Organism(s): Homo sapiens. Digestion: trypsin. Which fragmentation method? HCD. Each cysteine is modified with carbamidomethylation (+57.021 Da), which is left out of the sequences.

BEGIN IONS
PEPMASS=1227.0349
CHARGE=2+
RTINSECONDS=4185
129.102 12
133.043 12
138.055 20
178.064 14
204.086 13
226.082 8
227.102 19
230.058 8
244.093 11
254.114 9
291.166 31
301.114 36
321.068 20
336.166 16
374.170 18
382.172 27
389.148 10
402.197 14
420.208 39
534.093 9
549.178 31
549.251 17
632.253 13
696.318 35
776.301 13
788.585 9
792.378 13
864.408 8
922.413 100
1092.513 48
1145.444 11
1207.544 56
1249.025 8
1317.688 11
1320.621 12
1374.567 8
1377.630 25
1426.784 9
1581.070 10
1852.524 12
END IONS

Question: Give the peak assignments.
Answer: 291.17 y3 +GSK, 420.21 y4 +E, 549.25 y5 +E, 696.32 y6 +F, 922.41 y8 +PE, 1092.51 y10 +GL, 1207.54 y11 +N(deam), 1320.62 y12 +I, 244.09 b2 +EN, 301.11 b3 +G, 129.10 y1-H2O, 402.20 y4-H2O, 226.08 b2-H2O, 382.17 b4-H2O, 227.10 int(PE), 321.07 int(CC), 374.17 int(PEF), 389.15 int(CLD), 549.18 int(CCLD), 632.25 int(PEFEE), 133.04 imm. C(cam)

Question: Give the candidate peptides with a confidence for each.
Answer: ENGVCCLDQGIN(deam)GLPEFEEGSK
Conf.: confident, 99%

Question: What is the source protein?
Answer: Aldehyde oxidase (AOX1, Q06278), residues 175 to 196.

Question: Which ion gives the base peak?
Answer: Identity of m/z 922.413: y8 - the last 8 residues (PEFEEGSK), charge 1+.

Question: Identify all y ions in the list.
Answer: y3, y4, y5, y6, y8, y10, y11 and y12.

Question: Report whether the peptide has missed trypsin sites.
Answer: Count: 0.